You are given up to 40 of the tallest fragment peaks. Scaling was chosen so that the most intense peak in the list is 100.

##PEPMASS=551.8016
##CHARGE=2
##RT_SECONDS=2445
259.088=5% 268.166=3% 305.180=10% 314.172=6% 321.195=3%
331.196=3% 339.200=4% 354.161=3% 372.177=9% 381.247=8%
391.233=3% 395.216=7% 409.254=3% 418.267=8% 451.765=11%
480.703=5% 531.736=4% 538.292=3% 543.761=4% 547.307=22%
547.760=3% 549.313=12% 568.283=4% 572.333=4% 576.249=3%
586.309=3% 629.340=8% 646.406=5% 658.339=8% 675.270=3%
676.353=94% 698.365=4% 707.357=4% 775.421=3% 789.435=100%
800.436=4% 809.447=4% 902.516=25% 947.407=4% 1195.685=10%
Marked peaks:
305.180: y3
418.267: y4
547.307: y5
676.353: y6
789.435: y7
395.216: y7++
902.516: y8
451.765: y8++
314.172: b3
658.339: y6-H2O
538.292: b5-H2O
372.177: int(LEE)
Potential peptides: {"EAILEELTGK": "99%"}
Chemical formula: C48H83N11O18 | Monoisotopic mass: 1101.5918 Da | Precursor mass error: -2.8 ppm | Share of listed intensity explained: 70% | Bonds covered: 6 of 9 | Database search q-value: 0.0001 | Observed mass: 1101.589 Da | Order not shown by the fragments: E1-A2, T8-K10

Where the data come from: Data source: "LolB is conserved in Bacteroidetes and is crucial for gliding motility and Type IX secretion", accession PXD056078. The sample was taken from Flavobacterium johnsoniae. Digested with trypsin. Analysis was carried out on timsTOF Pro.